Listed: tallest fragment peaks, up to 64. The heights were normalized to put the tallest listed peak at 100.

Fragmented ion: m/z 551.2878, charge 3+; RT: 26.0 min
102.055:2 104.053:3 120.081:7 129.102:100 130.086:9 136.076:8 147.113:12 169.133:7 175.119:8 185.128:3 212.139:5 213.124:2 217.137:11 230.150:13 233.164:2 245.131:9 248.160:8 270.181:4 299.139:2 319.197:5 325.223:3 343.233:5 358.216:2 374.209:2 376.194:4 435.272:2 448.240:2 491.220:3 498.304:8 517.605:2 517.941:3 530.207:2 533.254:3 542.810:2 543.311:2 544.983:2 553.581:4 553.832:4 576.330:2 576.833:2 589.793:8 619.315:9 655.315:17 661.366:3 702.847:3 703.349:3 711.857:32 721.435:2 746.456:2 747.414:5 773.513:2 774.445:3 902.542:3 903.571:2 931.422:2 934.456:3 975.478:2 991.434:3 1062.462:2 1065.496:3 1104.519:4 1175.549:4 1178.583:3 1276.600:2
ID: TKLMLMSRNEEATK (99%)
Modifications: none
Molecular formula: C68H122N20O23S2
Mass error: -1.1 ppm
Matched intensity: 63%
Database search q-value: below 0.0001
From protein: RNA-binding protein FXR1 (FXR1, P51114)
Position in protein: 194-207
Organism: Homo sapiens
Observed mass: 1650.842 Da
Order not shown by the fragments: S7-E10
Fragment assignments: 147.113 (y1); 248.160 (y2); 319.197 (y3); 448.240 (y4); 934.456 (y8); 1065.496 (y9); 533.254 (y9++); 1178.583 (y10); 589.793 (y10++); 655.315 (y11++); 711.857 (y12++); 517.605 (y13+++); 230.150 (b2); 343.233 (b3); 702.847 (b12++); 129.102 (y1-H2O); 130.086 (y1-NH3); 703.349 (y12-NH3++); 212.139 (b2-H2O); 213.124 (b2-NH3); 325.223 (b3-H2O); 358.216 (LML internal); 102.055 (E immonium); 104.053 (M immonium); 517.941 (y13+++ M+1)

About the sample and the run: Source species: Homo sapiens. Proteins were cut into peptides with trypsin. Mass spectrometer Orbitrap Exploris 240, fragmentation HCD.